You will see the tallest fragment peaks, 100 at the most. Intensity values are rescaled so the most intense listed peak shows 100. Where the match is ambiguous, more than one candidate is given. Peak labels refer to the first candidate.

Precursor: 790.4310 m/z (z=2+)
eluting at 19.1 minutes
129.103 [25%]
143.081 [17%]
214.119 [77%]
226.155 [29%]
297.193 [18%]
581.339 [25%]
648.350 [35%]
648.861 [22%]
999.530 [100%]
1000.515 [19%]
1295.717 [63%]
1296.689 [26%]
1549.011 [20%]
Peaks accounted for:
999.53: y11
1295.72: y14 +PKA
648.35: y14++
143.08: b2 +AA
214.12: b3 +A
581.34: b7
226.16: int(PK)
297.19: int(APK)
Putative peptide: AAAAPKAPAAGLEGATGR, probability 0.60

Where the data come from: This sample is of Caulobacter vibrioides origin. Sample details: strain: NA1000 derivative; material: cells; extract: anti-FLAG co-immunoprecipitation after formaldehyde crosslinking. Protease: trypsin. Spectra were recorded on Q Exactive Plus using HCD fragmentation.